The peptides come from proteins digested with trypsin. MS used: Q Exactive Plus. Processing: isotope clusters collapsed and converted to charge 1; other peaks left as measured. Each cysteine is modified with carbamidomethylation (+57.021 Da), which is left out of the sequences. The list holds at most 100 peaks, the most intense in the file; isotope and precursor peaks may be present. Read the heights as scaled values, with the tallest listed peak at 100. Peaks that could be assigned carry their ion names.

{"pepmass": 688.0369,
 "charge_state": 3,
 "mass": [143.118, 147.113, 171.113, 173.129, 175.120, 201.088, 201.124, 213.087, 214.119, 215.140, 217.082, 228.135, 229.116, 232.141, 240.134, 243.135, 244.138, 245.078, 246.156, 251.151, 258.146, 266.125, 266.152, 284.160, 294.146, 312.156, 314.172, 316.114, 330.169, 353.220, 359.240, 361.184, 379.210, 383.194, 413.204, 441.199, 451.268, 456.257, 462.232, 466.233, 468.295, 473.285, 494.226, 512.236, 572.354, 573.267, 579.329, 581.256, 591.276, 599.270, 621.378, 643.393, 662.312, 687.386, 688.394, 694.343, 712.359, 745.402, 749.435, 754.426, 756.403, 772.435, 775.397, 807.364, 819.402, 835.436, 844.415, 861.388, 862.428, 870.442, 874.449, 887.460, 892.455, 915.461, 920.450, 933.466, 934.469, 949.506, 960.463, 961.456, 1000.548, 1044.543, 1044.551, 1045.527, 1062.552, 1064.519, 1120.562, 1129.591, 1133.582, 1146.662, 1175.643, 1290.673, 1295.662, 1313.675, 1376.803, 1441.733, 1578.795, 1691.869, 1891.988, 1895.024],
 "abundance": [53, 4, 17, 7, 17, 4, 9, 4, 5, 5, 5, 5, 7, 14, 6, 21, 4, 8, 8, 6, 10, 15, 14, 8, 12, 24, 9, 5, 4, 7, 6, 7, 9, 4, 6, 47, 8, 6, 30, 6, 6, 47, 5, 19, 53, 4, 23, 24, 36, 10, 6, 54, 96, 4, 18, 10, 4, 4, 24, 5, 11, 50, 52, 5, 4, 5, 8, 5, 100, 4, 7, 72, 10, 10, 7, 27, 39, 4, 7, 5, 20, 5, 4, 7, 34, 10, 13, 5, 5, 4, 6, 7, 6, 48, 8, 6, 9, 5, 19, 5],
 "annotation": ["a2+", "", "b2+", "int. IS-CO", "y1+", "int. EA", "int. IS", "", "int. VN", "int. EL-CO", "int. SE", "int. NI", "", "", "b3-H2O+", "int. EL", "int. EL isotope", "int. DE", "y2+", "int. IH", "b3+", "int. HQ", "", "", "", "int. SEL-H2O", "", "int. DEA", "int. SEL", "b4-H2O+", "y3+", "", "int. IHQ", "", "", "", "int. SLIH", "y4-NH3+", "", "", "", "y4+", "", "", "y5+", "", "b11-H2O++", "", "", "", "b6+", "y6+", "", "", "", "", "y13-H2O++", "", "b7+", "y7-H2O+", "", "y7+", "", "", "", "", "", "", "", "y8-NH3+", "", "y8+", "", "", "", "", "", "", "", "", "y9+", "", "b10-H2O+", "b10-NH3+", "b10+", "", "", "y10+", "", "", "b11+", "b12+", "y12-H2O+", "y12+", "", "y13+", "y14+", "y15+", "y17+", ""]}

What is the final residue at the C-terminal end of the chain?
Arginine, R.

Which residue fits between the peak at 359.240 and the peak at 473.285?
The spacing of 114.045 matches asparagine (N), whose residue mass is 114.043.

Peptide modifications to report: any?
None to report.

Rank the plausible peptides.
GISLIHQPSELDEAVNIAR, 0.99

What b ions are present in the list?
b2, b3, b6, b7, b10, b11 and b12.

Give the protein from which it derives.
ATP-grasp domain-containing protein (HWQ14_13495, A0A7H8UFI1), residues 150 to 168.

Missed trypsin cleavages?
The peptide contains none.